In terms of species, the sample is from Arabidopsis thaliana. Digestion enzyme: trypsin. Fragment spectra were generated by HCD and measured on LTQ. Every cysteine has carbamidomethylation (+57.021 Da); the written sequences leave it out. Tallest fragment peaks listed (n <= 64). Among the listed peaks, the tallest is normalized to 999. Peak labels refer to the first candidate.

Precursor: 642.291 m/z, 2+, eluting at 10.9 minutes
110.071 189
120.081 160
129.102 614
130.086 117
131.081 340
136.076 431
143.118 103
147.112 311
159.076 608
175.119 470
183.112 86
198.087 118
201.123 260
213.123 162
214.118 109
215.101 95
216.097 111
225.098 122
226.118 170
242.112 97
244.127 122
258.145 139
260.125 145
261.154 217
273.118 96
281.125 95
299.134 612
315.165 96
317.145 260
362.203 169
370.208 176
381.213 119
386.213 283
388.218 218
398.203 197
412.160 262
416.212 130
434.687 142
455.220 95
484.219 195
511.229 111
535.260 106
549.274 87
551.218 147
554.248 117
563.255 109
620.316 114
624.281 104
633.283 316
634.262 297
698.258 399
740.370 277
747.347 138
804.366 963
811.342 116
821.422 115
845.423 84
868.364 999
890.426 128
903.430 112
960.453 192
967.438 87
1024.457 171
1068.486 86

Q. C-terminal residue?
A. Arginine [R].

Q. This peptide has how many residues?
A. It contains 12 residues.

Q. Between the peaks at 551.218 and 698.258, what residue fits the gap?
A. The residue matching the gap of 147.040 is methionine (M) with oxidation, residue mass 147.035.

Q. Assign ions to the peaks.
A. [(131.081, "a2"), (159.076, "b2"), (175.119, "y1"), (214.118, "int(GVG)"), (242.112, "b3-18"), (258.145, "int(TGV)"), (260.125, "b3"), (273.118, "y2-17"), (299.134, "b4-18"), (315.165, "int(TGVG)"), (317.145, "b4"), (388.218, "a5"), (398.203, "b5-18"), (416.212, "b5"), (434.687, "y7^2+"), (455.220, "b6-18"), (484.219, "y8^2+"), (551.218, "y4"), (554.248, "y10-18^2+"), (563.255, "y10^2+"), (633.283, "p-18^2+"), (634.262, "y5-64"), (698.258, "y5"), (747.347, "y6-64"), (804.366, "y7-64"), (811.342, "y6"), (868.364, "y7"), (903.430, "y8-64"), (960.453, "y9-64"), (967.438, "y8"), (1024.457, "y9")]

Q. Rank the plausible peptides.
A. SATGVGIM[Oxidation]M[Oxidation]NDR (0.99)

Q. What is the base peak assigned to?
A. mz=868.364; ion=y7; description=the last 7 residues (GIMMNDR), charge 1+